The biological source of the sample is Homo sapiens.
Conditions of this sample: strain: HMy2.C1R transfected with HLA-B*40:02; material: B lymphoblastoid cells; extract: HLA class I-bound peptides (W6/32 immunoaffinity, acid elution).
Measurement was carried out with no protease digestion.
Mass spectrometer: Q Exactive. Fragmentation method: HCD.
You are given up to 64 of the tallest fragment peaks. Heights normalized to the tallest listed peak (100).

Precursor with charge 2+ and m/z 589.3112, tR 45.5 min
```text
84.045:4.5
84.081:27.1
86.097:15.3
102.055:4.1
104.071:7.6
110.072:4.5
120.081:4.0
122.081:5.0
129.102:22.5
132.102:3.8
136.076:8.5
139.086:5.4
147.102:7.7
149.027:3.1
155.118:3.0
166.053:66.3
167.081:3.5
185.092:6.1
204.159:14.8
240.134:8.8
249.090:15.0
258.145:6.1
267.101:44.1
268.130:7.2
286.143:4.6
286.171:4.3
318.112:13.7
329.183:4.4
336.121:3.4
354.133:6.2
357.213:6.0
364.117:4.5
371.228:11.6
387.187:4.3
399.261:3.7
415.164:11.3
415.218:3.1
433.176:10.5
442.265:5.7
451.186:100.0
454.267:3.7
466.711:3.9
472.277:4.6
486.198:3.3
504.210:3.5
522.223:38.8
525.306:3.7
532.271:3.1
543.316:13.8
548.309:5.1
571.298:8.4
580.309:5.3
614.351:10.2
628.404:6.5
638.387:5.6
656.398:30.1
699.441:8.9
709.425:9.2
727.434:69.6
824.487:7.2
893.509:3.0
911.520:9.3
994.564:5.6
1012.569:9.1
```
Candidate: KEITALAPSTM(+15.99)
Certainty: firm
Could also be: -
PTMs: oxidation on M11
Formula: C50H88N12O18S
Calculated mass: 1176.6060 Da
Cleavages seen: 9 of 10
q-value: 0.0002
Precursor neutral mass: 1176.608 Da
Fragment annotation:
- imm E-H2O, 84.045
- imm K-NH3, 84.081
- imm L/I, 86.097
- imm E, 102.055
- y(1), 166.053
- internal PS-H2O, 167.081
- internal PS, 185.092
- b(2)-H2O, 240.134
- y(2)-H2O, 249.090
- b(2), 258.145
- y(2), 267.101
- y(3)-H2O, 336.121
- y(3), 354.133
- internal TALA, 357.213
- b(3), 371.228
- y(4)-CH4SO, 387.187
- internal ITAL, 399.261
- internal EITA, 415.218
- y(4)-H2O, 433.176
- y(4), 451.186
- b(4)-H2O, 454.267
- b(4), 472.277
- y(5)-H2O, 504.210
- y(5), 522.223
- b(5)-H2O, 525.306
- b(5), 543.316
- precursor-H2O++, 580.309
- a(6), 628.404
- b(6)-H2O, 638.387
- b(6), 656.398
- a(7), 699.441
- b(7)-H2O, 709.425
- b(7), 727.434
- b(8), 824.487
- b(9)-H2O, 893.509
- b(9), 911.520
- b(10)-H2O, 994.564
- b(10), 1012.569